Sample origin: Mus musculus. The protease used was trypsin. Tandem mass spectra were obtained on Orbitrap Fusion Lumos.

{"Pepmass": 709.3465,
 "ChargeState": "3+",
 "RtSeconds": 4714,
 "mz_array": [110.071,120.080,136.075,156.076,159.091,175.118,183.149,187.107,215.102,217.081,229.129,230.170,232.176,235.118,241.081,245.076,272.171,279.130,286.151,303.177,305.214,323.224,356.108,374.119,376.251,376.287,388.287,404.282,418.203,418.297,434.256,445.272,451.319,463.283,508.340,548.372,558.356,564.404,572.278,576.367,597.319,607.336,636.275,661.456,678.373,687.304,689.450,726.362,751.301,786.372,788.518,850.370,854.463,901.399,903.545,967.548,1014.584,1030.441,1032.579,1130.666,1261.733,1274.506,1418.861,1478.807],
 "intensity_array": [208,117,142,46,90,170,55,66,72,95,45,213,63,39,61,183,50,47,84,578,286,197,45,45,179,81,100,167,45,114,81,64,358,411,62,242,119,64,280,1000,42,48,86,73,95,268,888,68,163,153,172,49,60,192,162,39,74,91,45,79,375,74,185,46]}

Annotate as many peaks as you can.
y1	175.118
y2	303.177
y3	418.203
y5	636.275
y6	751.301
y7	850.370
b1	376.251
b2	463.283
b3	576.367
b4	689.450
b5	788.518
b6	903.545
b7	1032.579
y2-NH3	286.151
y5-CH4SO	572.278
y6-CH4SO	687.304
y7-CH4SO	786.372
y8-CH4SO	901.399
y9-CH4SO	1030.441
y11-CH4SO	1274.506
b2-H2O	445.272
b3-H2O	558.356
b7-H2O	1014.584
a3	548.372
a4	661.456
VD-CO internal	187.107
VD internal	215.102
DE-CO internal	217.081
DE internal	245.076
DEE-H2O internal	356.108
DEE internal	374.119
tag ion	305.214

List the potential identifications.
[TMTpro]-ASLLVDEEDVDAM[Oxidation]DQR 99%

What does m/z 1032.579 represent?
m/z 1032.579 is assigned as b7, that is, the first 7 residues (ASLLVDE), charge 1+.

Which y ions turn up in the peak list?
y1, y2, y3, y5, y6 and y7.

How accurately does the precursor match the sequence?
The calculated value is m/z 709.3463, and the resulting error is +0.3 ppm.

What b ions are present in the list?
b1, b2, b3, b4, b5, b6 and b7.